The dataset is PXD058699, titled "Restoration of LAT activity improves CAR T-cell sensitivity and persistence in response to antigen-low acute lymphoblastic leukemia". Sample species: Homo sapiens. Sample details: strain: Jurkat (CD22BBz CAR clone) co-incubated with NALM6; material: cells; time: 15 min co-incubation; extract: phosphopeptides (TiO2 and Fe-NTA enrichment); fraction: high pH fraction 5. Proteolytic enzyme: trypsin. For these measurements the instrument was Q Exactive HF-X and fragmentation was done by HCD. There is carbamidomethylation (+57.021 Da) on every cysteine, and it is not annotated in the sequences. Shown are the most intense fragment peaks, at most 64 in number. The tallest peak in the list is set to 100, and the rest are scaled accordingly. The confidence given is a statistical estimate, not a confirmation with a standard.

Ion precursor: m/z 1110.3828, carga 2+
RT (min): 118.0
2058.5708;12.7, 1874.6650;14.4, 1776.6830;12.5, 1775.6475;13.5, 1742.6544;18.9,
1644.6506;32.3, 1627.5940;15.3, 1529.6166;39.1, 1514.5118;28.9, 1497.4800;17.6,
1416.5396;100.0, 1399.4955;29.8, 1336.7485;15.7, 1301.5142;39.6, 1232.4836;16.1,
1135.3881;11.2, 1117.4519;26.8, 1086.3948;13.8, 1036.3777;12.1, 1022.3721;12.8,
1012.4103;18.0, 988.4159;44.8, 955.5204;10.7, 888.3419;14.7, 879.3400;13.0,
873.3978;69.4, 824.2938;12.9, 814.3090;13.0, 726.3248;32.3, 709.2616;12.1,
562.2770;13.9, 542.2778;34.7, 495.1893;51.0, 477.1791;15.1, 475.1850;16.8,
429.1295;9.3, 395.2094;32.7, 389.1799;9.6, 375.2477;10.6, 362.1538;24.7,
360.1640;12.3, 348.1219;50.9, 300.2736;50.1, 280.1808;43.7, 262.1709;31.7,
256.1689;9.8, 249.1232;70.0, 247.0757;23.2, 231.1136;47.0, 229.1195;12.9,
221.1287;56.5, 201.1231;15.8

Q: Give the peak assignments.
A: 280.1808: y2 +EK(+4.03) | 395.2094: y3 +D | 542.2778: y4 +F | 824.2938: y6 +S(+79.97)D | 1086.3948: y8 +DF | 1497.4800: y11 +S(+79.97)DE | 249.1232: b2 +FT | 495.1893: b4 +MD | 262.1709: y2-18 | 726.3248: y6-98 | 873.3978: y7-98 | 988.4159: y8-98 | 1117.4519: y9-98 | 1232.4836: y10-98 | 1399.4955: y11-98 | 1514.5118: y12-98 | 1627.5940: y13-98 | 814.3090: y13-98^2 | 1742.6544: y14-98 | 231.1136: b2-18 | 362.1538: b3-18 | 477.1791: b4-18 | 1036.3777: b9-98 | 221.1287: a2 | 201.1231: int DL-28 | 229.1195: int DL | 247.0757: int MD | 348.1219: int TMD | 475.1850: int MDLD

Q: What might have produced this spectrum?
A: FTMDLDS(+79.97)DEDFS(+79.97)DFDEK(+4.03) - 99%

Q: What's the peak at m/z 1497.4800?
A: The ion y11 gives the peak at m/z 1497.4800; it corresponds to the last 11 residues (SDEDFSDFDEK), charge 1+.